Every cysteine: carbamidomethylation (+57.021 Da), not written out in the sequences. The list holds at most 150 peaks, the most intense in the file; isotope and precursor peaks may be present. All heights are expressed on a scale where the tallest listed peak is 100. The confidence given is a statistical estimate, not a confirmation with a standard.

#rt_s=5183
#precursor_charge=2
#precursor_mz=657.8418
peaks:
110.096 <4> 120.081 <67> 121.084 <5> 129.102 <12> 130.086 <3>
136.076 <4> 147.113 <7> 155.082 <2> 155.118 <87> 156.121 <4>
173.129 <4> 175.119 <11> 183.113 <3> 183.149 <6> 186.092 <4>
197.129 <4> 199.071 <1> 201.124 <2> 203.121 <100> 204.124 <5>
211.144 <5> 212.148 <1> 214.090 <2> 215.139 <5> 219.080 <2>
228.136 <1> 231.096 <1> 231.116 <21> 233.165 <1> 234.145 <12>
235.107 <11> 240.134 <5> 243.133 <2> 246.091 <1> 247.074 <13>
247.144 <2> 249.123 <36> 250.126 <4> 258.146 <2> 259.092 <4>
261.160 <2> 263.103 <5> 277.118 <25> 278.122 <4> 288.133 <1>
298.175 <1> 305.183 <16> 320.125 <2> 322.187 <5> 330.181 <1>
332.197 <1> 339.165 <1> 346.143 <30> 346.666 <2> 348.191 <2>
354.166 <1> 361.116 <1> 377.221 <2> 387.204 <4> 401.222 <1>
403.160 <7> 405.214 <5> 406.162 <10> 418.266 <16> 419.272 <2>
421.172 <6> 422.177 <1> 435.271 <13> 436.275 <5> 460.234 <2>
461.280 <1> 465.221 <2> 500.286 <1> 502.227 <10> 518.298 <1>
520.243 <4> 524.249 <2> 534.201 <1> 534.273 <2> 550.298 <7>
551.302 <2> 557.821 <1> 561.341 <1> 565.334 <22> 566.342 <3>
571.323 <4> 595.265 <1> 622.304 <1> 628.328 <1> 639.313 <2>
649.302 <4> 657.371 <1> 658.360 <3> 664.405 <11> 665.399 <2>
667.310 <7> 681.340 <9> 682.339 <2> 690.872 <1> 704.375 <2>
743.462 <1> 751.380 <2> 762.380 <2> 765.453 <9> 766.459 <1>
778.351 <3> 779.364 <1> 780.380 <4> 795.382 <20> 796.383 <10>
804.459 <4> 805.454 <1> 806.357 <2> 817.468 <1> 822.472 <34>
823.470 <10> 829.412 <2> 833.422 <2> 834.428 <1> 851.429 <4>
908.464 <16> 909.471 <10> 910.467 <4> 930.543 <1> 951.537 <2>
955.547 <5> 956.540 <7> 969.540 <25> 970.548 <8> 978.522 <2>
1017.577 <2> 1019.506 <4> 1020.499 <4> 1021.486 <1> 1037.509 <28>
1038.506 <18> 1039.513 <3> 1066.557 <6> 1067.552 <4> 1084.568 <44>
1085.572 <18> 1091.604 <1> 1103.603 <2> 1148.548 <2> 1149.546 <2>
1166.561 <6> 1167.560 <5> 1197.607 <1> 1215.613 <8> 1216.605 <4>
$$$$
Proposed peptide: VMDFGTVFLASK
Confidence in the match: 99%
Mods: none | Cleavages seen: 11 of 11 | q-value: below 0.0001 | Neutral mass: 1313.669 Da
Peaks accounted for: 147.113 (y1 +K), 234.145 (y2 +S), 305.183 (y3 +A), 418.266 (y4 +L), 565.334 (y5 +F), 664.405 (y6 +V), 765.453 (y7 +T), 822.472 (y8 +G), 969.540 (y9 +F), 1084.568 (y10 +D), 1215.613 (y11 +M), 231.116 (b2 +VM), 346.143 (b3 +D), 129.102 (y1-H2O), 130.086 (y1-NH3), 804.459 (y8-H2O), 951.537 (y9-H2O), 1066.557 (y10-H2O), 534.273 (y10-NH3^2), 1197.607 (y11-H2O), 203.121 (a2), 173.129 (internal TV-CO), 183.113 (internal TV-H2O), 201.124 (internal TV), 219.080 (internal MD-CO), 233.165 (internal FL-CO), 235.107 (internal DF-CO), 240.134 (internal GTV-H2O), 247.074 (internal MD), 247.144 (internal VF), 258.146 (internal GTV), 261.160 (internal FL), 263.103 (internal DF), 320.125 (internal DFG), 330.181 (internal TVF-H2O), 332.197 (internal FLA), 348.191 (internal TVF), 405.214 (internal FGTV), 421.172 (internal DFGT), 461.280 (internal TVFL), 120.081 (Imm-F), 121.084 (Imm-F 13C), 204.124 (a2 13C), 419.272 (y4 13C), 422.177 (internal DFGT 13C), 566.342 (y5 13C), 766.459 (y7 13C), 823.470 (y8 13C), 970.548 (y9 13C), 1067.552 (y10-H2O 13C), 1085.572 (y10 13C)
Probable second peptide in the scan: FEELNMDLFR (2+), giving 175.119 (y1), 277.118 (b2), 322.187 (y2), 406.162 (b3), 435.271 (y3), 550.298 (y4), 681.340 (y5), 795.382 (y6), 908.464 (y7), 1037.509 (y8)

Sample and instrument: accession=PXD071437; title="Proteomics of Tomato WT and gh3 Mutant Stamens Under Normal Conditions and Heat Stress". The analysed material came from Solanum lycopersicum. Protease: trypsin. Measured on Q Exactive.